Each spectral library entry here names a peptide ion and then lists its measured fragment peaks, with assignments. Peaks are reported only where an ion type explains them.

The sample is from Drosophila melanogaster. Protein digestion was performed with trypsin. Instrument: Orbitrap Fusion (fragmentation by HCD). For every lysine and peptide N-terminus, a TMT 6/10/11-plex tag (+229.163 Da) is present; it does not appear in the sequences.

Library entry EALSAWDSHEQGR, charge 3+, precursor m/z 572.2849
158.093	14	y1-NH3
159.092	100	imm. W
175.119	29	y1
197.103	7	SH-CO internal
215.114	12	y2-NH3
225.098	17	SH internal
230.170	43	intact tag
232.140	13	y2
267.109	7	HE internal
302.113	6	WD internal
313.654	26	y5++
331.218	8	a1
343.172	6	y3-NH3
354.141	7	SHE internal
357.170	14	y6++
359.213	27	b1
360.199	35	y3
402.255	10	a2
430.250	60	b2
469.168	5	DSHE internal
471.231	10	y4-H2O
489.242	62	y4
515.339	10	a3
543.334	55	b3
602.371	9	a4
612.356	37	b4-H2O
626.301	28	y5
630.366	84	b4
673.409	16	a5
683.393	21	b5-H2O
701.403	55	b5
713.333	52	y6
810.350	5	y7-H2O
828.360	45	y7
1002.510	17	b7
1003.513	18	b7 iso1
1014.439	11	y8
1015.442	11	y8 iso1
1089.542	5	b8
Certainty: 99%

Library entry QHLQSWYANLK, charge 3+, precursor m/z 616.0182
136.076	19	imm. Y
159.092	34	imm. W
198.087	5	QS-H2O internal
207.113	5	YA-CO internal
216.098	4	QS internal
230.170	38	intact tag
235.108	3	YA internal
242.150	3	LQ internal
246.124	6	SW-CO internal
248.147	17	b2++
274.119	7	SW internal
304.689	15	b3++
330.234	6	a1
349.151	3	YAN internal
358.229	31	b1
368.719	49	b4++
376.276	66	y1
403.229	45	b5-H2O++
412.235	34	b5++
467.293	15	a2
489.360	34	y2
495.288	100	b2
496.270	6	b6-H2O++
505.274	5	b6++
577.801	6	b7-H2O++
580.377	10	a3
586.377	10	y3-NH3
603.403	52	y3
608.372	55	b3
657.414	8	y4-NH3
674.440	71	y4
708.436	5	a4
736.431	27	b4
795.468	5	a5
805.453	17	b5-H2O
820.478	6	y5-NH3
823.463	20	b5
837.504	33	y5
981.548	5	a6
991.533	3	b6-H2O
1009.544	3	b6
1023.584	4	y6
1110.615	5	y7
Certainty: 99%

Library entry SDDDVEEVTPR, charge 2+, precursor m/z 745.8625
158.092	9	y1-NH3
175.119	24	y1
201.123	5	VT internal
229.118	4	VE internal
230.170	65	intact tag
255.145	55	y2-NH3
259.092	9	EE internal
272.171	34	y2
289.207	8	a1
317.202	10	b1
356.192	11	y3-NH3
358.160	5	VEE internal
373.219	11	y3
432.229	29	b2
472.287	34	y4
547.256	42	b3
601.330	27	y5
662.283	100	b4
730.372	8	y6
733.356	5	a5
736.856	13	parent-H2O++
761.351	43	b5
829.441	54	y7
862.398	9	a6
890.394	63	b6
944.468	35	y8
991.440	15	a7
1001.425	4	b7-H2O
1019.436	88	b7
1059.494	21	y9
1090.510	7	a8
1118.504	22	b8
1174.520	9	y10
1201.541	9	b9-H2O
1219.551	7	b9
Certainty: 99%

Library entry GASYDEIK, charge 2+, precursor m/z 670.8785
136.076	2	imm. Y
230.170	87	intact tag
259.197	4	a1
287.191	13	b1
330.234	12	a2
358.229	14	b2
376.275	52	y1
417.266	5	a3
445.260	14	b3
489.360	20	y2
580.329	13	a4
590.315	2	b4-H2O
600.392	6	y3-H2O
608.324	21	b4
618.402	75	y3
661.872	9	parent-H2O++
705.341	2	b5-H2O
716.401	2	y4-NH3
723.351	100	b5
733.429	25	y4
824.399	10	a6
852.394	41	b6
896.493	7	y5
937.483	7	a7
965.477	19	b7
983.527	6	y6
1054.563	4	y7
Certainty: 99%

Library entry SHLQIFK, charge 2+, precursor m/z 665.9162
223.155	8	HL-CO internal
230.170	100	intact tag
242.150	6	LQ internal
251.150	10	HL internal
289.207	14	a1
317.202	41	b1
348.205	4	b4++
376.275	47	y1
379.208	5	HLQ internal
426.266	29	a2
436.250	10	b2-H2O
454.261	70	b2
492.292	4	HLQI internal
507.818	6	y6++
523.344	67	y2
539.350	17	a3
549.335	3	b3-H2O
567.345	50	b3
636.428	46	y3
656.911	8	parent-H2O++
657.408	9	parent-NH3++
677.393	3	b4-H2O
695.404	72	b4
746.477	6	y4-H2O
747.459	15	y4-NH3
764.487	55	y4
780.493	11	a5
808.488	30	b5
877.571	39	y5
927.562	4	a6
955.556	13	b6
1014.629	15	y6
Certainty: 99%